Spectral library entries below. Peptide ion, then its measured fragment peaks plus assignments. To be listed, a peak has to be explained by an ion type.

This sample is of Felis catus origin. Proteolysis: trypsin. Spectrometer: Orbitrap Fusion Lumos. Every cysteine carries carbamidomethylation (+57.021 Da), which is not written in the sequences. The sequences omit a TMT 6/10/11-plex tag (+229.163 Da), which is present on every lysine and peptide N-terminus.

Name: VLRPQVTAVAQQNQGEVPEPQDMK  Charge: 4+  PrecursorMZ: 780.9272
101.070(11) <Imm-Q>
226.118(12) <int(PQ)>
227.102(10) <int(PE)>
230.170(38) <tag ion>
243.109(11) <int(QN)>
376.275(38) <y1>
424.230(75) <y5²⁺>
507.316(22) <y2>
547.847(32) <b8²⁺>
597.381(71) <b9²⁺>
622.340(29) <y3>
632.900(85) <b10²⁺>
696.930(63) <b11²⁺>
760.956(29) <b12²⁺>
817.982(26) <b13²⁺>
847.452(57) <y5>
966.524(20) <b16-NH3²⁺>
975.041(33) <b16²⁺>
1073.547(100) <y7>
1172.615(17) <y8>
1264.789(14) <b10>
Certainty: very high, 99%

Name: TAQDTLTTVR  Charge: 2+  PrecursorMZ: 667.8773
101.070(7) <Imm-Q>
158.092(18) <y1-NH3>
173.128(18) <int(TV-CO)>
175.118(92) <y1>
201.122(13) <int(TV)>
230.169(86) <tag ion>
257.160(15) <y2-NH3>
303.222(21) <a1>
331.217(30) <b1>
375.235(15) <y3>
402.254(24) <b2>
530.315(24) <b3>
645.339(100) <b4>
658.871(44) <precursor-H2O²⁺>
659.363(23) <precursor-NH3²⁺>
690.412(88) <y6>
718.391(13) <a5>
746.385(56) <b5>
805.437(22) <y7>
831.477(18) <a6>
859.468(39) <b6>
933.496(28) <y8>
942.500(16) <b7-H2O>
960.511(29) <b7>
1004.531(69) <y9>
1043.549(21) <b8-H2O>
1061.558(23) <b8>
Certainty: very high, 99%

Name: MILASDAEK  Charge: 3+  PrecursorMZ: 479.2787
102.054(7) <Imm-E>
141.065(2) <int(AS-H2O)>
159.076(6) <int(AS)>
173.091(4) <int(AE-CO)>
201.086(3) <int(AE)>
203.065(7) <int(SD)>
230.169(36) <tag ion>
244.157(6) <y2-H2O²⁺>
256.092(4) <int(ASD-H2O)>
274.103(3) <int(ASD)>
333.214(6) <a1>
359.211(3) <y8³⁺>
361.210(29) <b1>
376.275(100) <y1>
446.298(5) <a2>
474.293(52) <b2>
487.306(10) <y2-H2O>
505.317(45) <y2>
576.354(23) <y3>
587.377(49) <b3>
630.418(2) <a4>
658.414(27) <b4>
691.381(8) <y4>
727.436(5) <b5-H2O>
745.446(5) <b5>
778.410(6) <y5>
931.509(4) <b7>
Certainty: very high, 99%